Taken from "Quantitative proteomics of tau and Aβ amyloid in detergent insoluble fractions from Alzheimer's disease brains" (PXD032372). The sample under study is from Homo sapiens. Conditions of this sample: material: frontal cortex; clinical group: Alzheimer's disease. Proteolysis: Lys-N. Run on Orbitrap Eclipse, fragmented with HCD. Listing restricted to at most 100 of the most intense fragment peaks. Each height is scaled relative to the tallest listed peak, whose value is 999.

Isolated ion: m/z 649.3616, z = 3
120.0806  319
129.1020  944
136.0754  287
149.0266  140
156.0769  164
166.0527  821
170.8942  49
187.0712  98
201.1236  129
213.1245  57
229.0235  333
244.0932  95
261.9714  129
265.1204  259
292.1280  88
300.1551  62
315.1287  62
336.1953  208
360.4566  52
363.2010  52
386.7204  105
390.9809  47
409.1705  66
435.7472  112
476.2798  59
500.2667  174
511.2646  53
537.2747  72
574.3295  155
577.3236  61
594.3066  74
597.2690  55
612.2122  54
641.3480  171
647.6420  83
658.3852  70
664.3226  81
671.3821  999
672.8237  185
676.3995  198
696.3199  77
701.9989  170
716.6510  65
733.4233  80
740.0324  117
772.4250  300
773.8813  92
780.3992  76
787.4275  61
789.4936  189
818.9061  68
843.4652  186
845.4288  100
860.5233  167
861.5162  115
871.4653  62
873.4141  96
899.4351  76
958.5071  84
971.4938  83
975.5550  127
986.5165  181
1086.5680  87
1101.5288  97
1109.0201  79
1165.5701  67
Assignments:
574.3295 y5
671.3821 y6
336.1953 y6^2
772.4250 y7
386.7204 y7^2
843.4652 y8
1086.5680 y10
363.2010 b3
476.2798 b4
577.3236 b5
676.3995 b6
789.4936 b7
860.5233 b8
975.5550 b9
658.3852 b6-H2O
958.5071 b9-NH3
300.1551 int. LAD
315.1287 int. ADQ
136.0754 Imm-Y
Interpretation: KAYLTVLADQATPTNRLA (almost certain, 99%)
Monoisotopic mass: 1945.0633 Da | Protein: Neurofascin (NFASC, O94856) | Position in protein: 604-621 | Protein's organism: Homo sapiens | Measured neutral mass: 1945.063 Da | Specificity: one end was not made by the enzyme | Order taken from the database: K1-Y3, T14-A18